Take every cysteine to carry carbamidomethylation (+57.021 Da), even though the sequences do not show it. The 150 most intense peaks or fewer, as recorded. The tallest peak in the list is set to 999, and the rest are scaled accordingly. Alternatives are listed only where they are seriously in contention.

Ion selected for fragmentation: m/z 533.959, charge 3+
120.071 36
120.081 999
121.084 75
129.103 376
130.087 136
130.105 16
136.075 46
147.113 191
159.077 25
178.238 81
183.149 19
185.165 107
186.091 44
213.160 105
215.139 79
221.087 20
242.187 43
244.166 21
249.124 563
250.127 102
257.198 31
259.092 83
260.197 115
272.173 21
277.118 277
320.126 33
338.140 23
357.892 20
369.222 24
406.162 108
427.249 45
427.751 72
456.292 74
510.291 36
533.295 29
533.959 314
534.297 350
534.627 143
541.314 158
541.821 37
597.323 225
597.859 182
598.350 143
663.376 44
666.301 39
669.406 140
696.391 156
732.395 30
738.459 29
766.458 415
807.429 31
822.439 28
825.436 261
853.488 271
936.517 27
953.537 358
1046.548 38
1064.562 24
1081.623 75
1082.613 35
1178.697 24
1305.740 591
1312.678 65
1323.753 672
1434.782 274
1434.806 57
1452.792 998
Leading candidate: FEEIKKEVSSYIK - almost certain
Modified residues: none | Formula: C74H118N16O23 | Calculated monoisotopic mass: 1598.8556 Da | Matched intensity: 77% | Backbone bonds with an ion: 11 of 12 | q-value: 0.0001
Peak identities: 120.081 -> imm(F), 1452.792 -> y12+, 1323.753 -> y11+, 1305.740 -> y11-H2O+, 249.124 -> a2+, 129.103 -> y1-H2O+, 953.537 -> y8+, 534.297 -> p+++ iso1, 533.959 -> p+++, 277.118 -> b2+, 1434.782 -> y12-H2O+, 825.436 -> y7+, 597.323 -> y5+, 147.113 -> y1+, 597.859 -> y10++, 541.314 -> y9++, 696.391 -> y6+, 534.627 -> p+++ iso2, 130.087 -> y1-NH3+, 260.197 -> y2+, 406.162 -> b3+, 250.127 -> a2+ iso1, 259.092 -> int. EE, 1081.623 -> y9+, 121.084 -> imm(F) iso1, 136.075 -> imm(Y), 242.187 -> y2-H2O+, 510.291 -> y4+, 257.198 -> int. KK, 807.429 -> y7-H2O+, 130.105 -> y1-H2O+ iso1

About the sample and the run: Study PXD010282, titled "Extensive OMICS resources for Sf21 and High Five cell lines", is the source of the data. Species listed for the study: Spodoptera frugiperda and Trichoplusia ni. The digesting enzyme was trypsin. Fragment m/z values are singly charged equivalents where a charge could be assigned, and as recorded otherwise.